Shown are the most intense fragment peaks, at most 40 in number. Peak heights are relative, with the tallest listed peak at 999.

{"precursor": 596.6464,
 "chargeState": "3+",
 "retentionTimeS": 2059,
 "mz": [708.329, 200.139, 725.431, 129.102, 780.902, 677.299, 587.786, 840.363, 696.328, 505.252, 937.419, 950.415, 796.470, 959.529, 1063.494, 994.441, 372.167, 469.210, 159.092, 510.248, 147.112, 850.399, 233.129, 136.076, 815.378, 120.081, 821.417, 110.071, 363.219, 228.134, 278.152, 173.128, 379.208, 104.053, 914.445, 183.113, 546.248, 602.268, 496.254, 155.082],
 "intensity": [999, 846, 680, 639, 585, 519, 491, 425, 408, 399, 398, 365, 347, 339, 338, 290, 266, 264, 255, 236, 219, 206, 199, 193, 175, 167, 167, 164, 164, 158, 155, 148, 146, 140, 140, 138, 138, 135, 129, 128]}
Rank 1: NLPGFNWYAPVERPK
Chance of being right: 0.90
Runners-up: none
Elemental formula: C85H122N22O21 | Bond coverage: 5 of 14 | From protein: VWFA domain-containing protein (Amuc_0136, B2ULT6) | Position in protein: 468-482 | Residues whose order the peaks leave open: N1-L2, P3-W7, P10-P14
Ions assigned: 147.112 = y1, 725.431 = y6, 363.219 = y6²⁺, 796.470 = y7, 959.529 = y8, 780.902 = y13²⁺, 228.134 = b2, 1063.494 = b9, 821.417 = b14²⁺, 129.102 = y1-H2O, 200.139 = a2, 602.268 = internal PGFNW, 120.081 = imm(F), 136.076 = imm(Y), 159.092 = imm(W)

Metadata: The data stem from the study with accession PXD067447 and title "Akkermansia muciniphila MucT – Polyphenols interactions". The sample material stems from Akkermansia muciniphila ATCC BAA-835. Experimental condition: strain: MucT (ATCC BAA-835); material: cells; medium: basal medium; treatment: vehicle control; time: 12 h. Proteins were digested with trypsin. Setup: Orbitrap Exploris 480, HCD.